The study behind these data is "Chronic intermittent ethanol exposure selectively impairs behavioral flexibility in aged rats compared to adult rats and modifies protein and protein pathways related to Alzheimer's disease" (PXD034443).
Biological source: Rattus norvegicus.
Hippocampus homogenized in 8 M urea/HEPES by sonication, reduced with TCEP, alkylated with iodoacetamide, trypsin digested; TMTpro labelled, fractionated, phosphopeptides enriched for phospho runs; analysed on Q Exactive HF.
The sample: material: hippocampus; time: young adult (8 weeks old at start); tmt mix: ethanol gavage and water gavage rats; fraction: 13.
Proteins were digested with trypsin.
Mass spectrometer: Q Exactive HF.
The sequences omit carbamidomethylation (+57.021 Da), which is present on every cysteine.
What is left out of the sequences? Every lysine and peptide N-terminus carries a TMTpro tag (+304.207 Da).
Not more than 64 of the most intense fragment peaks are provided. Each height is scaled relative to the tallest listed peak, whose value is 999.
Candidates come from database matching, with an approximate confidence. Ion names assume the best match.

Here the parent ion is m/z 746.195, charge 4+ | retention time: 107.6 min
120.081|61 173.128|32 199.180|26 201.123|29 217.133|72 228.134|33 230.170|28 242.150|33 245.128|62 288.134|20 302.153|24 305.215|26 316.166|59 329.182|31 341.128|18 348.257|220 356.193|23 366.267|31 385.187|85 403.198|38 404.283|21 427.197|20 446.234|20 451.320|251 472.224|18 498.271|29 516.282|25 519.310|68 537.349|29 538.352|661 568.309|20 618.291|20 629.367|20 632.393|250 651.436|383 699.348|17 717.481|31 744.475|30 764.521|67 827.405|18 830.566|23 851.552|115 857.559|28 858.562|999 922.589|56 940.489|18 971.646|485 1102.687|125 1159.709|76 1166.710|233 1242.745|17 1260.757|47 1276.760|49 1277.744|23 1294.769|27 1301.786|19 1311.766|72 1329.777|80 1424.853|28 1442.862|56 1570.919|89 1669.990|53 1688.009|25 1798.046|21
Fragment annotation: 451.320 y1, 538.352 y2, 651.436 y3, 764.521 y4, 851.552 y5, 922.589 y6, 1166.710 y8, 1294.769 y9, 404.283 b1, 519.310 b2, 632.393 b3, 858.562 b5, 971.646 b6, 1102.687 b7, 1159.709 b8, 1260.757 b9, 1688.009 b13, 1276.760 y9-H2O, 1277.744 y9-NH3, 1242.745 b9-H2O, 1329.777 b10-H2O, 1442.862 b11-H2O, 1570.919 b12-H2O, 1669.990 b13-H2O, 1798.046 b14-H2O, 830.566 a5, 173.128 int(SL-CO), 201.123 int(SL), 217.133 int(PF-CO), 228.134 int(QV), 242.150 int(LQ), 245.128 int(PF), 302.153 int(IMG), 316.166 int(PFA), 329.182 int(SLQ), 356.193 int(QVQ), 403.198 int(IMGT), 516.282 int(PFASL), 629.367 int(PFASLI), 120.081 immonium F, 305.215 tag ion
Plausible peptides:
- VDLLIIMGTSLQVQPFASLISK: confident
Molecular formula: C125[13C]14H235N27[15N]4O37S
Monoisotopic mass: 2980.7532 Da
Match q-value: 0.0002
Observed mass: 2980.751 Da
Residues the ladder does not order: S10-V13, P15-F16